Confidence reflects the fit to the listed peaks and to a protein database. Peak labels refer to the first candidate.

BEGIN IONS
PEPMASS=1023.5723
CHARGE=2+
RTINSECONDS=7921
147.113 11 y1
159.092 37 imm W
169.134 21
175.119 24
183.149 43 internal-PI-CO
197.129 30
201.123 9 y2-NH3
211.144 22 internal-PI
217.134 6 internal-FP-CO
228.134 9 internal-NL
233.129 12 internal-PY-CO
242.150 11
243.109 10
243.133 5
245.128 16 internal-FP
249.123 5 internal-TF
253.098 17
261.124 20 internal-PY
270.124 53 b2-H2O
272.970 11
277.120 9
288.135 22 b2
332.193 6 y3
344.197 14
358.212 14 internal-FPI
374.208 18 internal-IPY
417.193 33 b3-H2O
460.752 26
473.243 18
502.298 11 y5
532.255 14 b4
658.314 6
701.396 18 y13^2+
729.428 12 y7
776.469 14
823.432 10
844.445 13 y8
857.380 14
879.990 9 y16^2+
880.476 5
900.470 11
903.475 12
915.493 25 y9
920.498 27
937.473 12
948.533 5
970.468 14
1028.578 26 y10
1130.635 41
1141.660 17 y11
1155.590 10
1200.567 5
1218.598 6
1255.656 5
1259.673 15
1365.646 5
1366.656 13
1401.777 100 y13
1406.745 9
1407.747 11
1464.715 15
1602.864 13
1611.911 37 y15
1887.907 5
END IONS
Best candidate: WTFPIPYILADNLGLNAK (highly likely)
Precursor error: +15.4 ppm; Share of listed intensity explained: 56%; Bonds covered: 12 of 17; Protein match: Meprin A subunit alpha (MEP1A, Q16819); Protein positions: 75-92; Taxon: Homo sapiens

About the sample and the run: Material from Homo sapiens was analysed. Protein digestion was performed with trypsin. Recorded with HCD fragmentation (instrument: Q Exactive Plus).